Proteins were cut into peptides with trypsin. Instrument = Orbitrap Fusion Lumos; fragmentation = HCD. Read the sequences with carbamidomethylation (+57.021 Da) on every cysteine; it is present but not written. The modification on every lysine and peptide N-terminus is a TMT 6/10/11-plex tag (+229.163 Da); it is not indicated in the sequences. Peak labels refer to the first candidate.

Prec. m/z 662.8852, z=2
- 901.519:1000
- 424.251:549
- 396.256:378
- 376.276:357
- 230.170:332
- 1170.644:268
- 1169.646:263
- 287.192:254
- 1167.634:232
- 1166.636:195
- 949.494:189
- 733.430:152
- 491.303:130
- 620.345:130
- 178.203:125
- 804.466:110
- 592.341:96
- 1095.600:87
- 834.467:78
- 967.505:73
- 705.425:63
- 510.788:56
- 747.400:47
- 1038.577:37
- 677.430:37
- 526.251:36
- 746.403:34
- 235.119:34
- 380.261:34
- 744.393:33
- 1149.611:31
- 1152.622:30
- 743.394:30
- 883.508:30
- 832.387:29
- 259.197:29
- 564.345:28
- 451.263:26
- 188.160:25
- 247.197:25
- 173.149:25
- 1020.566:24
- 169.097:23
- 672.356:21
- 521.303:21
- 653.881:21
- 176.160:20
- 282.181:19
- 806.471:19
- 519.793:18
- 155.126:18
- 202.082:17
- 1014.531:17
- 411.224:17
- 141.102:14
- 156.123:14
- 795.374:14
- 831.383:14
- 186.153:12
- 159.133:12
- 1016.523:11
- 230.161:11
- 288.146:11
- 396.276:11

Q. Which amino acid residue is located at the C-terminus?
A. Lysine, written K.

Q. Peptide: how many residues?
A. Peptide length = 8 residues.

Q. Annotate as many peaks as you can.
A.
| m/z | ion |
|---|---|
| 376.276 | y1 |
| 491.303 | y2 |
| 620.345 | y3 |
| 733.430 | y4 |
| 804.466 | y5 |
| 901.519 | y6 |
| 451.263 | y6 2+ |
| 1038.577 | y7 |
| 519.793 | y7 2+ |
| 287.192 | b1 |
| 424.251 | b2 |
| 521.303 | b3 |
| 592.341 | b4 |
| 705.425 | b5 |
| 834.467 | b6 |
| 949.494 | b7 |
| 883.508 | y6-H2O |
| 1020.566 | y7-H2O |
| 510.788 | y7-H2O 2+ |
| 259.197 | a1 |
| 396.256 | a2 |
| 564.345 | a4 |
| 677.430 | a5 |
| 806.471 | a6 |
| 653.881 | prec-H2O 2+ |
| 141.102 | int. PA-CO |
| 169.097 | int. PA |
| 235.119 | int. HP |
| 282.181 | int. PAL |
| 411.224 | int. PALE |
| 526.251 | int. PALED |
| 230.170 | whole tag |

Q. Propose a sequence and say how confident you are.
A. GHPALEDK
P(correct): 0.99
Other candidates: none in contention

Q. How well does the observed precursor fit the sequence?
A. Computed m/z 662.8849, giving +0.5 ppm error.

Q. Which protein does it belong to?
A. Choline dehydrogenase, mitochondrial (Chdh, Q8BJ64), residues 575 to 582.

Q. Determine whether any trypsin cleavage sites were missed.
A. No, none.

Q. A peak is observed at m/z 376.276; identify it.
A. Identity of m/z 376.276: y1 - the last residue (K), charge 1+.